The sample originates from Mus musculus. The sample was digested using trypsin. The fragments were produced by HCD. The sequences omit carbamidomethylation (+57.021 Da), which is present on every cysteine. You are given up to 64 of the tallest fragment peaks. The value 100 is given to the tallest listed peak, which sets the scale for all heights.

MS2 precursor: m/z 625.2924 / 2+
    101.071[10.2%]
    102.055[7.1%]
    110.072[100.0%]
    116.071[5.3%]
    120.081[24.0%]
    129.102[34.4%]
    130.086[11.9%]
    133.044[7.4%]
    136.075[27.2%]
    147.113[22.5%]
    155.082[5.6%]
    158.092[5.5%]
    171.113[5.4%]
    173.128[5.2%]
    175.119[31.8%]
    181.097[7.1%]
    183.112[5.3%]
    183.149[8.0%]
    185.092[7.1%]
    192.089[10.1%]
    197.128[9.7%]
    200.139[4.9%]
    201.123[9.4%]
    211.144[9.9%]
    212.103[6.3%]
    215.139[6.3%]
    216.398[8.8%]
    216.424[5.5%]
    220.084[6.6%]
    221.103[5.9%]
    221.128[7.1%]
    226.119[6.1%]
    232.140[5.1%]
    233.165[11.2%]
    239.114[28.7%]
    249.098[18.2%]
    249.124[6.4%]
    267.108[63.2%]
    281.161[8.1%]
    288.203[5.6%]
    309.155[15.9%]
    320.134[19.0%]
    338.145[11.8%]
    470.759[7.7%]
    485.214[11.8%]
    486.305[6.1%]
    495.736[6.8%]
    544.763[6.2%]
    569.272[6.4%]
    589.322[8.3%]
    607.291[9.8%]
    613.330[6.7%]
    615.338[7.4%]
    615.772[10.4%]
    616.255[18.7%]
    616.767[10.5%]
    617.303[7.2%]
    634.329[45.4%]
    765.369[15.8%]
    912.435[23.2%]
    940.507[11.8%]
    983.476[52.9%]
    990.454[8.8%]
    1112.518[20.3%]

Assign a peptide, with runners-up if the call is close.
HEAFMPFSAGR
Estimated confidence: secure

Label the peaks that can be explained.
y1 (175.119) | y2 (232.140) | y6 (634.329) | y7 (765.369) | y8 (912.435) | y9 (983.476) | y10 (1112.518) | b2 (267.108) | b3 (338.145) | b4 (485.214) | b5 (616.255) | y1-NH3 (158.092) | y6-NH3 (617.303) | y6-NH3²⁺ (309.155) | b2-H2O (249.098) | b3-H2O (320.134) | a2 (239.114) | imm(E) (102.055) | imm(H) (110.072) | imm(F) (120.081)

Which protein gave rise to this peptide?
Cytochrome P450 2D26 (Cyp2d26, Q8CIM7), residues 433 to 443.

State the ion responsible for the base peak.
m/z 110.072: imm(H), the immonium ion of histidine.

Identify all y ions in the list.
y1, y2, y6, y7, y8, y9 and y10.